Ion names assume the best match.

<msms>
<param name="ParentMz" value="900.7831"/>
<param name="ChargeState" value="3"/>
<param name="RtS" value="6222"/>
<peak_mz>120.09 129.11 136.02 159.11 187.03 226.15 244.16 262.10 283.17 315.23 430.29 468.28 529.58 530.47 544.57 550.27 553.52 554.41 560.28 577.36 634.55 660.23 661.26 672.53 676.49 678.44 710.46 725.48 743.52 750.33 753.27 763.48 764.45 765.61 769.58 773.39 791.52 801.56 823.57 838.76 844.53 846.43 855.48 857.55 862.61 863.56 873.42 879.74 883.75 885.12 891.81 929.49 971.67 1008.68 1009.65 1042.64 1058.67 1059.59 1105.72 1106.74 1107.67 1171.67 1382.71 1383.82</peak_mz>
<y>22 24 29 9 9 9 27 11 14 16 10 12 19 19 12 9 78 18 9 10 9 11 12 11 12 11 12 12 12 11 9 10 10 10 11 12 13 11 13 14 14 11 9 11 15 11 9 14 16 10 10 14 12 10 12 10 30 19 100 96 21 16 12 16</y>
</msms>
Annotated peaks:
y2 244.16
y3 315.23
y5 529.58
y6 676.49
y7 823.57
y9 1008.68
y10 1105.72
y10++ 553.52
y13 1382.71
y14++ 765.61
b2 187.03
b6 672.53
b7 801.56
b8 929.49
b9 1058.67
b10 1171.67
b11++ 660.23
y1-H2O 129.11
y2-H2O 226.15
a2 159.11
immonium F 120.09
immonium Y 136.02
b9 13C 1059.59
Candidates, best first:
#1 DAFKPLEQELM(+15.99)GGYPGQFFTLAPK 99%
PTMs: oxidation on M11
Molecular formula: C126H186N28O36S
Theoretical neutral mass: 2699.3305 Da
Precursor error: -1.1 ppm
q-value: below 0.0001
From protein: Inner membrane complex protein 24 (TGME49_258470, A0A125YLP9)
Location: 163-186
Species: Toxoplasma gondii

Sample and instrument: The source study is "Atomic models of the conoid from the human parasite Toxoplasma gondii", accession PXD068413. organism=Toxoplasma gondii. Cleavage enzyme: trypsin. Acquisition instrument: Orbitrap Eclipse. The fragment scans are low resolution (about ±0.5 m/z).